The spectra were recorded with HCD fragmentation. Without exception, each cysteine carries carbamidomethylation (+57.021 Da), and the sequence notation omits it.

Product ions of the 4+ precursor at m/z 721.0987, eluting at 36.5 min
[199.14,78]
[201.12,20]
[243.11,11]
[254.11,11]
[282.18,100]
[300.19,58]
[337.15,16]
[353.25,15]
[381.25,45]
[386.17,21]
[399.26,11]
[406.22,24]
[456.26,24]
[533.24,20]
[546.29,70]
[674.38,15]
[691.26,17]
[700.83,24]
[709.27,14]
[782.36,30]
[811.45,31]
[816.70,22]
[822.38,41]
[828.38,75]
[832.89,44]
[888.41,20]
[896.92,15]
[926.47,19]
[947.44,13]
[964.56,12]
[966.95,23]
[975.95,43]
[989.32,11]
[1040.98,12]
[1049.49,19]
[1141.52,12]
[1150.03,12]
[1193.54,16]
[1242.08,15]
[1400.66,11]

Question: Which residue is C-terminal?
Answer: Lysine, symbol K.

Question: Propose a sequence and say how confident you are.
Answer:
1) VVTVPSSNFGTQTYTCNVDHKPSNTK - 0.99

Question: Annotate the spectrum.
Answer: 199.14: b2+ | 201.12: int(VT) | 282.18: b3-H2O+ | 300.19: b3+ | 381.25: b4-H2O+ | 386.17: int(PSSN) | 399.26: b4+ | 406.22: y7++ | 533.24: int(PSSNF) | 546.29: y5+ | 674.38: y6+ | 700.83: y12++ | 782.36: y13++ | 811.45: y7+ | 828.38: y22+++ | 832.89: y14++ | 888.41: y15-NH3++ | 896.92: y15++ | 926.47: y8+ | 947.44: y16++ | 966.95: y17-H2O++ | 975.95: y17++ | 1040.98: y18-NH3++ | 1049.49: y18++ | 1141.52: y20-NH3++ | 1150.03: y20++ | 1193.54: y21++ | 1400.66: y12+

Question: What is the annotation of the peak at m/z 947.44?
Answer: Peak m/z 947.44 -> y16++: the last 16 residues (TQTYTCNVDHKPSNTK), charge 2+.

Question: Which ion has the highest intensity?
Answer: That peak, m/z 282.18, is b3-H2O+: the first 3 residues (VVT), charge 1+ after loss of water.